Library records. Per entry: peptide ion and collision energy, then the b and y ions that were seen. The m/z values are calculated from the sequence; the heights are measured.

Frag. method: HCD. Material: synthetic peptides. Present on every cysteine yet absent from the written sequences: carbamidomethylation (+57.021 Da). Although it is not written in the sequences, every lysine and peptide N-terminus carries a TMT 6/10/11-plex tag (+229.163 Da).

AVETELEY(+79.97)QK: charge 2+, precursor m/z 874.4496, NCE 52
301.21 100 b1
376.28 13 y1
400.28 31 b2
504.33 4 y2
529.32 31 b3
630.37 12 b4
759.41 11 b5
872.49 2 b6

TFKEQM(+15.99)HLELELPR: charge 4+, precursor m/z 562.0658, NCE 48
175.12 40 y1
272.17 32 y2
331.22 17 b1
385.26 32 y3
418.28 39 b3^2+
478.29 10 b2
482.80 75 b4^2+
497.28 2 b8^3+
514.30 17 y4
546.83 100 b5^2+
620.34 7 b6^2+
627.38 27 y5
756.43 28 y6
869.51 11 y7
964.59 3 b4
1092.65 2 b5

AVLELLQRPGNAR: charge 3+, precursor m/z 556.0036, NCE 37
175.12 31 y1
246.16 5 y2
257.64 10 y5^2+
301.21 16 b1
335.69 3 y6^2+
360.20 1 y3
399.72 4 y7^2+
400.28 25 b2
417.22 5 y4
456.26 4 y8^2+
512.80 59 y9^2+
513.36 23 b3
514.27 80 y5
576.87 23 b8^2+
633.87 12 y11^2+
642.40 100 b4
653.91 3 b10^2+
670.37 2 y6
683.40 20 y12^2+
710.93 23 b11^2+
746.45 17 b12^2+
798.43 1 y7
868.57 15 b6
996.63 5 b7

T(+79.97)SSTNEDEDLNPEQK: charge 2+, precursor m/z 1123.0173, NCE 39
376.28 48 y1
411.18 14 b1
504.33 44 y2
633.38 8 y3
730.43 100 y4
844.47 16 y5
957.56 14 y6
1072.58 5 y7
1201.63 4 y8

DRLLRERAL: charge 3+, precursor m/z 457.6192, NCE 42
132.10 36 y1
203.14 18 y2
251.15 49 b2^2+
307.69 5 b3^2+
322.70 8 y5^2+
345.20 100 b1
359.24 38 y3
364.24 10 b4^2+
379.24 28 y6^2+
435.78 8 y7^2+
442.29 8 b5^2+
488.28 49 y4
501.30 5 b2
506.81 59 b6^2+
513.83 15 y8^2+
584.86 5 b7^2+
620.38 3 b8^2+
727.47 5 b4
757.47 3 y6